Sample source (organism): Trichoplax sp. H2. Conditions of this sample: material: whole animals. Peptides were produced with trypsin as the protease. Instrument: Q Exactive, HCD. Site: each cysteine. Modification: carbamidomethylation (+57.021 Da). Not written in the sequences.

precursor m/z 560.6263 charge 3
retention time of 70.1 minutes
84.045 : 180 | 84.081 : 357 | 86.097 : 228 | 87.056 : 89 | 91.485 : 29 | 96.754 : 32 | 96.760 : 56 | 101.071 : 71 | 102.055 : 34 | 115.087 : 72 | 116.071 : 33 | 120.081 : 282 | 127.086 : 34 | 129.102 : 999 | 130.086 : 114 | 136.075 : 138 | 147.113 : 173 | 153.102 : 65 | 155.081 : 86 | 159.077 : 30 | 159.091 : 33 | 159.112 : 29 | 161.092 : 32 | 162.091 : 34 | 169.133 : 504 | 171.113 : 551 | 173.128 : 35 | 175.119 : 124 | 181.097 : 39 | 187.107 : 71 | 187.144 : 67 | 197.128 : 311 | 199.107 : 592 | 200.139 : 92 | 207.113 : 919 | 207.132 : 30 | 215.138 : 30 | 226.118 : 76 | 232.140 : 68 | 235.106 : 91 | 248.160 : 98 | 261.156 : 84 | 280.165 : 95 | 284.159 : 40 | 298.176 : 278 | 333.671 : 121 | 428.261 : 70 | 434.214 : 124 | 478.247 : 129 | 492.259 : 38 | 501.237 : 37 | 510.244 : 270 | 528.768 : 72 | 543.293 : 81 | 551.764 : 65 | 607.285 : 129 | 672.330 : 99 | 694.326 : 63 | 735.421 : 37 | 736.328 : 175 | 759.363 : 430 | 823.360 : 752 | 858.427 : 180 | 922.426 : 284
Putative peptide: SFDAKPNGQSTTVVTK
Est. probability: 0.90
Molecular formula: C72H118N20O26 | Monoisotopic mass: 1678.8526 Da | Explained intensity: 33% | Protein: Myeloid-derived growth factor (TRIADDRAFT_52632, B3RJH9) | Protein positions: 30-45 | Measured neutral mass: 1678.857 Da | Residues the ladder does not order: S1-F2, D3-Q9, S10-V14
What each peak is: [(84.045, "immonium Q-17"), (84.081, "immonium K-17"), (87.056, "immonium N"), (101.071, "immonium Q"), (116.071, "y2-17^2+"), (120.081, "immonium F"), (129.102, "y1-18"), (130.086, "y1-17"), (147.113, "y1"), (207.113, "a2"), (215.138, "y4-17^2+"), (235.106, "b2"), (248.160, "y2"), (735.421, "y7")]
Apparently also in the isolation window: TPVSEDM[Oxidation]LGR (2+, m/z 560.77): y1 175.119, b2 199.107, y2 232.140, b3 298.176, y4 492.259, y5 607.285, y6 736.328, y7 823.360, y8 922.426